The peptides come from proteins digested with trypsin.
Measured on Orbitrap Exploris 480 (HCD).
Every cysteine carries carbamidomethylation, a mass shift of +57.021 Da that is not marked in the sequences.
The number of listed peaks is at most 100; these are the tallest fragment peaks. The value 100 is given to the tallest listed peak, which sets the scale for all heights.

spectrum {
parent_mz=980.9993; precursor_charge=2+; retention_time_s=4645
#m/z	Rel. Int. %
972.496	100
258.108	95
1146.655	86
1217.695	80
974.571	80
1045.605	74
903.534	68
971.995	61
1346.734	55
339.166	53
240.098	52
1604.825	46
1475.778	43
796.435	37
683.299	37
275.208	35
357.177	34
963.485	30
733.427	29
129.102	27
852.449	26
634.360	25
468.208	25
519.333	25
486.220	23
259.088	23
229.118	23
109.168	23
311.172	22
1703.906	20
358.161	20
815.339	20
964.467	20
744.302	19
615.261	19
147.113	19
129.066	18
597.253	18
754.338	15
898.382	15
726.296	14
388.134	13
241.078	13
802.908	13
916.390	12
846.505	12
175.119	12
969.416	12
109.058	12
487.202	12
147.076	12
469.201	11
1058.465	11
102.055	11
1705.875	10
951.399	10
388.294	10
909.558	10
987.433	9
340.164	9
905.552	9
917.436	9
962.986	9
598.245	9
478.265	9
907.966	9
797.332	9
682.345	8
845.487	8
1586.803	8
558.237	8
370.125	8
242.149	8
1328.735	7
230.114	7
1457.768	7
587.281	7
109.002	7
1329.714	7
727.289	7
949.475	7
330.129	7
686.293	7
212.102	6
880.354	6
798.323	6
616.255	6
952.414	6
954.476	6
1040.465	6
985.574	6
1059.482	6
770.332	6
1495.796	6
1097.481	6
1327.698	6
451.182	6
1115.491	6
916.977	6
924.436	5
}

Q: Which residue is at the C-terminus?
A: K, lysine.

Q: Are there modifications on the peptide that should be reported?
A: No, nothing to report.

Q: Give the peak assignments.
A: y1 +K (147.113); y2 +K (275.208); y3 +I (388.294); y4 +M (519.333); y5 +D (634.360); y6 +V (733.427); y7 +I (846.505); y8 +G (903.534); y9 +A (974.571); y10 +A (1045.605); y11 +T (1146.655); y12 +A (1217.695); y13 +E (1346.734); y14 +E (1475.778); y15 +E (1604.825); y15^2 (802.908); y16^2 +V (852.449); b2 +EQ (258.108); b3 +V (357.177); b4 +E (486.220); b5 +E (615.261); b6 +E (744.302); b7 +A (815.339); b8 +T (916.390); b9 +A (987.433); b10 +A (1058.465); b11 +G (1115.491); y1-H2O (129.102); y13-H2O (1328.735); y13-NH3 (1329.714); y14-H2O (1457.768); y15-H2O (1586.803); y17-NH3^2 (907.966); b2-H2O (240.098); b3-H2O (339.166); b4-H2O (468.208); b5-H2O (597.253); b6-H2O (726.296); b7-H2O (797.332); b8-H2O (898.382); b9-H2O (969.416); b11-H2O (1097.481); a1 (102.055); a2 (230.114); precursor-H2O^2 (971.995); int. AG (129.066); int. VE (229.118); int. AGI (242.149); int. EEA (330.129); int. VEE (358.161); int. EEE-H2O (370.125); int. EEE (388.134); int. VEEE (487.202); precursor-H2O^2 iso1 (972.496)

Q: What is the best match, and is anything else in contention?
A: EQVEEEATAAGIVDMIKK
P(correct): 99%

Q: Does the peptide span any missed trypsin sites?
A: 1, located after K17.